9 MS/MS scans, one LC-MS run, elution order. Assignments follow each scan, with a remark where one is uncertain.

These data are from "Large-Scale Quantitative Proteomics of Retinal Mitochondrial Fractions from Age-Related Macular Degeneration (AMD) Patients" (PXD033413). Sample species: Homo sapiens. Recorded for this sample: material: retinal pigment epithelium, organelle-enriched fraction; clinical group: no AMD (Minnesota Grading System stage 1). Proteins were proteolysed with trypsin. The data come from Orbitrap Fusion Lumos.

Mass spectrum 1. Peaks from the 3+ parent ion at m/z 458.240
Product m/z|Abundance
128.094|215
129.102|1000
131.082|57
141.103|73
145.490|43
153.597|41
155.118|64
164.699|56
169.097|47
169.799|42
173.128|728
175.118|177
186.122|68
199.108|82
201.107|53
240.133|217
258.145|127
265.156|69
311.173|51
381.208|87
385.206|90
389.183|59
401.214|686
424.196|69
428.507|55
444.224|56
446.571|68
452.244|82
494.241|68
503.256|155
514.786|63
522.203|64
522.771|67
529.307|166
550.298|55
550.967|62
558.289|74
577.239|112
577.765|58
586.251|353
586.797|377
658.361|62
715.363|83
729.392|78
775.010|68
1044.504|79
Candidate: TVK[Carbamidomethyl]EEAEKPER [0.55]; else TVKE[Carbamidomethyl]EAEKPER [0.10]
Neutral mass: 1371.698 Da
Fragment matches, assuming the first:
175.12	y1
401.21	y3
529.31	y4
265.16	y4(2+)
658.36	y5
729.39	y6
494.24	y8(2+)
586.80	y9(2+)
258.15	b4(2+)
715.36	b6
173.13	a2
452.24	precursor-H2O(3+)

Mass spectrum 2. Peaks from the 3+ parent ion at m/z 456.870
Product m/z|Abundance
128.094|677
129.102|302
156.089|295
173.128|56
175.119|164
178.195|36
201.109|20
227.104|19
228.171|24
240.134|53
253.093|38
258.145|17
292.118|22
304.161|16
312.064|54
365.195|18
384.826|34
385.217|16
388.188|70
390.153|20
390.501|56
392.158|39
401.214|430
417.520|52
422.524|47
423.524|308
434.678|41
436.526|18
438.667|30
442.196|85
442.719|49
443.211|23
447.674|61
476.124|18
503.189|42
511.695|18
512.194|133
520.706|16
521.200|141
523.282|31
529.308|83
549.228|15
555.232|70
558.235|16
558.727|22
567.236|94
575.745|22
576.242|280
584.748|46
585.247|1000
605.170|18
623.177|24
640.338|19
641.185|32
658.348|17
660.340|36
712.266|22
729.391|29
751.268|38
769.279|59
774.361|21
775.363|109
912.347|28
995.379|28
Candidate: TVKEEAEKPER plus an iron(III) ion in place of three protons (+52.911 Da), site not determined [0.90]
Protein: Glucosidase 2 subunit beta (PRKCSH, P14314)
Protein's organism: Homo sapiens
Neutral mass: 1367.588 Da
Fragment matches:
175.12	y1
304.16	y2
401.21	y3
201.11	y3(2+)
529.31	y4
658.35	y5
729.39	y6
365.20	y6(2+)
520.71	y8(2+)
584.75	y9(2+)
640.34	y5-H2O
511.70	y8-H2O(2+)
575.75	y9-H2O(2+)
576.24	y9-NH3(2+)
623.18	b5-NH3
173.13	a2

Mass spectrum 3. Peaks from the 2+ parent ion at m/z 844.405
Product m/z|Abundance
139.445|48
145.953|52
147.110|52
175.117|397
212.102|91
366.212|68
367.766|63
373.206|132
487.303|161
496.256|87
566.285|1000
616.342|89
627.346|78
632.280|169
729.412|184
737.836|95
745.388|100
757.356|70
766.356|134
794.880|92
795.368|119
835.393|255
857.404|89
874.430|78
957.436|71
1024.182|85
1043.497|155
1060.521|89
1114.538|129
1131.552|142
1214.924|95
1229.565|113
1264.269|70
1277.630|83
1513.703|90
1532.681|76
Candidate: VGGPMDASVEEEGVRR [0.99]
Modifications: none
Molecular formula: C68H114N22O26S
Protein: Cystatin-C (CST3, P01034)
Protein's organism: Homo sapiens
Neutral mass: 1686.795 Da
Cleavage: one end was not made by the enzyme
Fragment matches:
175.12	y1
487.30	y4
616.34	y5
745.39	y6
874.43	y7
1060.52	y9
1131.55	y10
566.29	y10(2+)
737.84	y13(2+)
766.36	y14(2+)
794.88	y15(2+)
1513.70	b15
757.36	b15(2+)
857.40	y7-NH3
1043.50	y9-NH3
1114.54	y10-NH3
1229.57	y11-NH3
835.39	precursor-H2O(2+)
212.10	GGP internal

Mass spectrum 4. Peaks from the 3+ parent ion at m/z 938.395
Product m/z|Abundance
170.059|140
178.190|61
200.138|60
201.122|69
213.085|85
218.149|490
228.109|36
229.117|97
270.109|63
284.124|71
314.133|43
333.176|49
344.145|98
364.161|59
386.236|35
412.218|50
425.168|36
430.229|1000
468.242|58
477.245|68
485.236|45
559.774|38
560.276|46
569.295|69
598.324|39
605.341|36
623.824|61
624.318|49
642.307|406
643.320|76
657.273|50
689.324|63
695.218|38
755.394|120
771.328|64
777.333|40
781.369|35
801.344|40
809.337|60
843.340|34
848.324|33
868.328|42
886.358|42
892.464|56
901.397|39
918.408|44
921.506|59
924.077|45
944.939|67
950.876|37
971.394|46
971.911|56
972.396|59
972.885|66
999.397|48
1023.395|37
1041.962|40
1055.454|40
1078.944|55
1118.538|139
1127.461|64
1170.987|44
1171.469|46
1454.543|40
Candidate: IDDPTDSKPEDWDKPEHIPDPDAK plus an iron(III) ion in place of three protons (+52.911 Da), site not determined [0.90]
Protein: Calreticulin (CALR, P27797)
Protein's organism: Homo sapiens
Neutral mass: 2812.163 Da
Fragment matches:
218.15	y2
333.18	y3
430.23	y4
642.31	y6
755.39	y7
892.46	y8
1118.54	y10
559.77	y10(2+)
623.82	y11(2+)
971.39	y16(2+)
1078.94	y18(2+)
229.12	b2
344.15	b3
657.27	b6
485.24	b9(2+)
848.32	b14(2+)
200.14	y2-H2O
412.22	y4-H2O
1127.46	y19-H2O(2+)
201.12	a2
213.09	DP internal
284.12	PDA internal
314.13	DPT internal
364.16	PEH internal
425.17	PDPD internal
477.25	PEHI internal
689.32	PEHIPD internal
560.28	y10(2+) 13C

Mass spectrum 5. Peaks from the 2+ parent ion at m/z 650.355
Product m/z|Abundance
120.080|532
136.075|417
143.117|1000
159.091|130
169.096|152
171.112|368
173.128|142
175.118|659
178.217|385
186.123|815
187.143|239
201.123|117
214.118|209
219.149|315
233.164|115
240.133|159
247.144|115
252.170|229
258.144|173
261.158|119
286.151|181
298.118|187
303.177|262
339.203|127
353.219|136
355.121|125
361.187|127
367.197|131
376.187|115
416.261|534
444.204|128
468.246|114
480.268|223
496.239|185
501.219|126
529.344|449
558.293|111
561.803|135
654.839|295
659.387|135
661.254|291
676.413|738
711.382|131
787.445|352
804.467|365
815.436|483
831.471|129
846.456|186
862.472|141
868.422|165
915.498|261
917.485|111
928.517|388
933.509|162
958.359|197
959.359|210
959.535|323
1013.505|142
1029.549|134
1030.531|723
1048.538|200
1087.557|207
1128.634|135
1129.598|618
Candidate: GIVN[Ammonia-loss]EQFLLQR [0.75]
Neutral mass: 1298.695 Da
Fragment matches:
175.12	y1
303.18	y2
416.26	y3
529.34	y4
676.41	y5
804.47	y6
933.51	y7
1030.53	y8
1129.60	y9
171.11	b2
367.20	b4
496.24	b5
286.15	y2-NH3
659.39	y5-NH3
787.45	y6-NH3
915.50	y7-H2O
1013.51	y8-NH3
252.17	b3-H2O
143.12	a2
339.20	a4
468.25	a5
233.16	FL-CO internal
261.16	FL internal
355.12	N[Ammonia-loss]EQ internal
120.08	Imm-F

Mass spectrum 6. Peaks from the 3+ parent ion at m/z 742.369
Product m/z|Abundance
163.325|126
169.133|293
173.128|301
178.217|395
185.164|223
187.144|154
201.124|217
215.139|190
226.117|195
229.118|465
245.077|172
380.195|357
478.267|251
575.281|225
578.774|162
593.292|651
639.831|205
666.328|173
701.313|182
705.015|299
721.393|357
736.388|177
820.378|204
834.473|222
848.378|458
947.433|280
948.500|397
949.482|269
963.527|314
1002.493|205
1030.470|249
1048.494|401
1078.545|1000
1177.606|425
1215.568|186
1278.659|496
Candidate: IDGDKDGFVTVDELKDW[Dioxidation]IK [0.85]
Modifications: dioxidation on W17
Molecular formula: C99H153N23O35
Protein: Calumenin (CALU, O43852)
Protein's organism: Homo sapiens
Neutral mass: 2224.085 Da
Fragment matches:
478.27	y3
593.29	y4
721.39	y5
834.47	y6
963.53	y7
1078.55	y8
1177.61	y9
1278.66	y10
639.83	y10(2+)
229.12	b2
701.31	b7
848.38	b8
947.43	b9
1048.49	b10
575.28	y4-H2O
1030.47	b10-H2O
201.12	a2
820.38	a8
245.08	DE internal

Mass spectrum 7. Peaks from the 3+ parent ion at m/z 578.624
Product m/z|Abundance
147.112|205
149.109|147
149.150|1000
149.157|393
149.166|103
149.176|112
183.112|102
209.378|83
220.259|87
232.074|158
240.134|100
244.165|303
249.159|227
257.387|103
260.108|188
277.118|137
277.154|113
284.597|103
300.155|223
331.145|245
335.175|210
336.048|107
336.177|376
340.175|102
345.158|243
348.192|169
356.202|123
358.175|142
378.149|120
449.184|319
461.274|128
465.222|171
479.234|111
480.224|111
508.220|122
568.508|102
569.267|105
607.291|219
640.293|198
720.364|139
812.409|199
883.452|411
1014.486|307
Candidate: VC[Carbamidomethyl]ALYIMAGT[Dehydrated]VDDVPK [0.30]; else VC[Carbamidomethyl]ALYIMAGTVD[Dehydrated]DVPK [0.30]; else VC[Carbamidomethyl]ALYIMAGTVDD[Dehydrated]VPK [0.30]
Protein: Malectin (MLEC, Q14165)
Protein's organism: Homo sapiens
Neutral mass: 1732.850 Da
Fragment matches, assuming the first:
147.11	y1
244.17	y2
812.41	y8
883.45	y9
1014.49	y10
260.11	b2
331.15	b3
607.29	b5
720.36	b6
240.13	GT[Dehydrated]V internal
345.16	C[Carbamidomethyl]AL internal
348.19	ALY internal
461.27	ALYI internal
479.23	YIMA internal
508.22	C[Carbamidomethyl]ALY internal

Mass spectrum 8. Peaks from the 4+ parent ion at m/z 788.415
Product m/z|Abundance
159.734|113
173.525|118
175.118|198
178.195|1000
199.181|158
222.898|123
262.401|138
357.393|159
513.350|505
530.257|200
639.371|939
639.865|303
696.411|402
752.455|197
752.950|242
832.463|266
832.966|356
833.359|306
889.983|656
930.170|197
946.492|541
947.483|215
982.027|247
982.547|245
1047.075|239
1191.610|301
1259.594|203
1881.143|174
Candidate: KDGN[Deamidated]ASGTTLLEALDC[Carbamidomethyl]ILPPTRPTDKPLR [0.30]
Neutral mass: 3149.631 Da
Fragment matches:
175.12	y1
513.35	y4
639.37	y11(2+)
752.46	y13(2+)
832.46	y14(2+)
889.98	y15(2+)
982.03	y17(2+)
833.36	b9
1259.59	b13
832.97	y14(2+) 13C

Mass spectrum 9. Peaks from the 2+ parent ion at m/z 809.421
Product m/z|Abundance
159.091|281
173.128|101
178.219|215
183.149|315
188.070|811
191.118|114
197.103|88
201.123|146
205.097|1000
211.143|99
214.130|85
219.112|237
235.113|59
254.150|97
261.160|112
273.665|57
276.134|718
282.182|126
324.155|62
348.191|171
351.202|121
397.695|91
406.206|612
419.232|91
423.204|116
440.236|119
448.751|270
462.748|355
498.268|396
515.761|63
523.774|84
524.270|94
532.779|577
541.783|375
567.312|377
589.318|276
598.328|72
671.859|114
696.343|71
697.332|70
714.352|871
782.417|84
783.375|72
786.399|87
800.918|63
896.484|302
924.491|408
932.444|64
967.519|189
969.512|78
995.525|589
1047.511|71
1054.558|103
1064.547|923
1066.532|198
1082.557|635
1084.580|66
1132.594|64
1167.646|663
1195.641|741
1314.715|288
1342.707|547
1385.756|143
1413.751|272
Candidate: GRPTSTNPIASIFAW [0.99]
Modifications: none
Molecular formula: C74H112N20O21
Protein: Isocitrate dehydrogenase [NADP], mitochondrial (IDH2, P48735)
Protein's organism: Homo sapiens
Neutral mass: 1616.827 Da
Cleavage: one end was not made by the enzyme
Fragment matches:
205.10	y1
276.13	y2
423.20	y3
214.13	b2
714.35	b7
406.21	b8(2+)
924.49	b9
462.75	b9(2+)
995.53	b10
498.27	b10(2+)
1082.56	b11
541.78	b11(2+)
1195.64	b12
598.33	b12(2+)
1342.71	b13
671.86	b13(2+)
1413.75	b14
197.10	b2-NH3
696.34	b7-H2O
697.33	b7-NH3
397.70	b8-NH3(2+)
1064.55	b11-H2O
532.78	b11-H2O(2+)
589.32	b12-H2O(2+)
1054.56	a11
1167.65	a12
1314.72	a13
1385.76	a14
173.13	SI-CO internal
183.15	PI-CO internal
191.12	FA-CO internal
201.12	SI internal
211.14	PI internal
219.11	FA internal
261.16	IF internal
282.18	PIA internal
348.19	SIF internal
419.23	ASIF internal
159.09	Imm-W